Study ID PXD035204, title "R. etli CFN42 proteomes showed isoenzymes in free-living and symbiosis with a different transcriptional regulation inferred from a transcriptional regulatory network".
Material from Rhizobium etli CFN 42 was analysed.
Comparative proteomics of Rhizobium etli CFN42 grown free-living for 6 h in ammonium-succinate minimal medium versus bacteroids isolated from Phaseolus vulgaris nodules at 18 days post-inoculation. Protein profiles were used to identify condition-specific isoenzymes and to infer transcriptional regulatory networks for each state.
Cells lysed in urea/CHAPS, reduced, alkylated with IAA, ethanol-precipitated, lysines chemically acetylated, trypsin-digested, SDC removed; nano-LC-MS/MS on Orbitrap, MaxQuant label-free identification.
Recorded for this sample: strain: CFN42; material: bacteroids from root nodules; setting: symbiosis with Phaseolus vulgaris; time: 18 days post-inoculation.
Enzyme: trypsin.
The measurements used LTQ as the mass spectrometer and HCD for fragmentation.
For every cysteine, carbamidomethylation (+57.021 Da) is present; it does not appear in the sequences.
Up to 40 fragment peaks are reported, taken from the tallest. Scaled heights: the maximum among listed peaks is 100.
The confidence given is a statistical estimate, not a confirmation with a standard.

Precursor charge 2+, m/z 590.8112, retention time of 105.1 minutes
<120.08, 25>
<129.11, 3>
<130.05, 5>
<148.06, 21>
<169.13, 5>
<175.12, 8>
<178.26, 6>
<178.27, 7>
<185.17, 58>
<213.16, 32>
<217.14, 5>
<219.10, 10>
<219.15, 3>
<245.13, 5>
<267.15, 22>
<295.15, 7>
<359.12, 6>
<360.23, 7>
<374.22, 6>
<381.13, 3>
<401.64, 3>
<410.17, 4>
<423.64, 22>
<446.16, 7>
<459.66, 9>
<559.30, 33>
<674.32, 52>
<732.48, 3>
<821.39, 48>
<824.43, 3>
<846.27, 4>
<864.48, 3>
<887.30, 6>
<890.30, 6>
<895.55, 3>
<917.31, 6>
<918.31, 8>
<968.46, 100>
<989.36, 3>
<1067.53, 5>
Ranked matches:
#1 LVFFDGQAQR | 0.99
Modified residues: none; Calculated mass: 1179.6037 Da; Bond coverage: 7 of 9; Protein match: Hypothetical conserved protein (RHE_CH01396, Q2KAD7); Species: Rhizobium etli; Measured neutral mass: 1179.608 Da
Annotation:
<120.08, 25> (immonium F)
<129.11, 3> (none)
<130.05, 5> (none)
<148.06, 21> (none)
<169.13, 5> (none)
<175.12, 8> (y1)
<178.26, 6> (none)
<178.27, 7> (none)
<185.17, 58> (a2)
<213.16, 32> (b2)
<217.14, 5> (none)
<219.10, 10> (none)
<219.15, 3> (none)
<245.13, 5> (none)
<267.15, 22> (internal-FF-CO)
<295.15, 7> (internal-FF)
<359.12, 6> (none)
<360.23, 7> (b3)
<374.22, 6> (y3)
<381.13, 3> (none)
<401.64, 3> (none)
<410.17, 4> (internal-FFD)
<423.64, 22> (none)
<446.16, 7> (none)
<459.66, 9> (none)
<559.30, 33> (y5)
<674.32, 52> (y6)
<732.48, 3> (none)
<821.39, 48> (y7)
<824.43, 3> (none)
<846.27, 4> (none)
<864.48, 3> (none)
<887.30, 6> (none)
<890.30, 6> (none)
<895.55, 3> (none)
<917.31, 6> (none)
<918.31, 8> (none)
<968.46, 100> (y8)
<989.36, 3> (none)
<1067.53, 5> (y9)